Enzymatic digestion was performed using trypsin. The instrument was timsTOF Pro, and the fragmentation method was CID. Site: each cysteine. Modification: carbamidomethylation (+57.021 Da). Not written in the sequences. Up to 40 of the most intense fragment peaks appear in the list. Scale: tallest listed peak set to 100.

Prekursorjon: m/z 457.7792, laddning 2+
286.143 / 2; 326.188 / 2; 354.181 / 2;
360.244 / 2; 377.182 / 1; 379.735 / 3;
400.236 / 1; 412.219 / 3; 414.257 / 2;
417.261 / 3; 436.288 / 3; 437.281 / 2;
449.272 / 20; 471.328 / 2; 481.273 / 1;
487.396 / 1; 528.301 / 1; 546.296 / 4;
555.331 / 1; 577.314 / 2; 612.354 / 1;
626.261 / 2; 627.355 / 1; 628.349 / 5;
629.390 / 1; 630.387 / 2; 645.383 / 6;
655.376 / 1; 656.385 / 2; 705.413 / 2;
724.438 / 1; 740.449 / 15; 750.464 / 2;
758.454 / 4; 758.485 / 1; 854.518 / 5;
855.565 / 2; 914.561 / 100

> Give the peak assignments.
internal VEG: 286.143
y3: 360.244
y7++: 379.735
y4-NH3: 400.236
y4: 417.261
prec-NH3++: 449.272
y5-H2O: 528.301
b5: 555.331
b6: 612.354
y6-H2O: 627.355
y6-NH3: 628.349
y6: 645.383
b7: 740.449
y7: 758.454
prec: 914.561

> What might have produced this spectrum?
RIVEGGKR
Confidence: firm
Also possible: n/a

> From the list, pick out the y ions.
y3, y4, y6 and y7.

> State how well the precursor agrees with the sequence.
The error is -2.1 ppm, given a calculated m/z of 457.7802.